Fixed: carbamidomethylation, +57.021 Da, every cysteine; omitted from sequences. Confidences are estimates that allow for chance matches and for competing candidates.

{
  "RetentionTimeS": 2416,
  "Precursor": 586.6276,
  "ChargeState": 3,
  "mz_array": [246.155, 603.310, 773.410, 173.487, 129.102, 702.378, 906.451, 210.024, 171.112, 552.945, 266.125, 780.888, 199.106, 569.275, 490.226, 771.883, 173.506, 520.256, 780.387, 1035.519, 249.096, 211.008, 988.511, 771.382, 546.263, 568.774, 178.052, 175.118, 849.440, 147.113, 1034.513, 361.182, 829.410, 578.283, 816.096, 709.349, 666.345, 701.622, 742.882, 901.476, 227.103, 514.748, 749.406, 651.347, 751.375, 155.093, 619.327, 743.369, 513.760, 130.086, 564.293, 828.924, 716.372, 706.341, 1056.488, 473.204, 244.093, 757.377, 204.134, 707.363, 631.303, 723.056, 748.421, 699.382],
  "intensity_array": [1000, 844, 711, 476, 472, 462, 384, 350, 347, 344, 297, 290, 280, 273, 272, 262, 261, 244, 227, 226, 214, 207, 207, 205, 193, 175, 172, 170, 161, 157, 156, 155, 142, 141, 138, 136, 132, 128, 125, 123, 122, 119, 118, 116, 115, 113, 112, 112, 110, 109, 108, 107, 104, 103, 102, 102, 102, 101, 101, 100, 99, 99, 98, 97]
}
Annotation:
y2	246.155
y5	603.310
y7	773.410
y6	702.378
a2	171.112
y15^3+	552.945
y14^2+ M+1	780.888
b2	199.106
b11-18^2+	569.275
y4	490.226
y14-17^2+	771.883
y14^2+	780.387
y9	988.511
y14-18^2+	771.382
y1	175.118
y3	361.182
b11^2+	578.283
y8	901.476
internal-PE	227.103
y12^2+	651.347
y15^2+	828.924
b10	1056.488
y4-17	473.204
y13-17^2+	707.363
Match: TPEEGKQSQAVIEDAR
Probability: 0.99
PTMs: none; Formula: C72H120N22O29; Monoisotopic mass: 1756.8592 Da; Precursor mass error: +1.0 ppm; Explained intensity: 50%; Cleavages seen: 12 of 15; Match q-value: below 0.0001; Protein: Ras GTPase-activating-like protein IQGAP2 (Iqgap2, Q3UQ44); Protein positions: 1349-1364

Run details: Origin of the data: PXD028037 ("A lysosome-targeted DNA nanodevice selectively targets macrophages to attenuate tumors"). Species of origin: Mus musculus. Digestion of the proteins employed trypsin. MS2 spectra: HCD, acquired on Orbitrap Fusion Lumos.